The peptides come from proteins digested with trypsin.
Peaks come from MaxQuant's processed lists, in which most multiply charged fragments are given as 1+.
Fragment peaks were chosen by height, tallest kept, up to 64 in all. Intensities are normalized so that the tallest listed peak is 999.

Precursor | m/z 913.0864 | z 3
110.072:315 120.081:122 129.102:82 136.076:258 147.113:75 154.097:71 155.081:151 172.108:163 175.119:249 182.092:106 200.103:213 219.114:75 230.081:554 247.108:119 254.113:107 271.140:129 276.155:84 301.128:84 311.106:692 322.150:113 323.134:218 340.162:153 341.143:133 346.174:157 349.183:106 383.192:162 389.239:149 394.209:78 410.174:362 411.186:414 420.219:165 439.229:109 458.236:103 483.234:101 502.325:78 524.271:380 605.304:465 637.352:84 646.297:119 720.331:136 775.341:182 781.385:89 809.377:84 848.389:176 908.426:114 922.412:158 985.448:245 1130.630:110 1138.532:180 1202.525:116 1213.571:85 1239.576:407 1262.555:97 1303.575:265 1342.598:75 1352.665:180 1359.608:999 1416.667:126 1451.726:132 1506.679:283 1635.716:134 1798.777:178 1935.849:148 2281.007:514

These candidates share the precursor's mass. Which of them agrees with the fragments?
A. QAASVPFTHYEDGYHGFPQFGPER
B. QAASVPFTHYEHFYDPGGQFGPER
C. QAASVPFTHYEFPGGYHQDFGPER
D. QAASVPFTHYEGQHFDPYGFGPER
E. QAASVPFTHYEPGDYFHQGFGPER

Choose C, QAASVPFTHYEFPGGYHQDFGPER. For the b and y ions, the match counts are 10 for A, 10 for B, 15 for C, 12 for D and 10 for E.

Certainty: near certain, 99%
Fragment ions:
110.07 immonium H
120.08 immonium F
136.08 immonium Y
155.08 int PG
172.11 a2
175.12 y1
182.09 b2-18
200.10 b2
254.11 b3-17
271.14 b3
301.13 int HY
340.16 b4-18
341.14 b4-17
346.17 int PFT
439.23 b5-18
458.24 y4
483.23 int PFTH
605.30 y5
646.30 int PFTHY
720.33 y6
775.34 int PFTHYE
848.39 y7
985.45 y8
1213.57 b11-18
1262.56 y11
1359.61 y12
1506.68 y13
1635.72 y14
1798.78 y15
1935.85 y16
2281.01 y19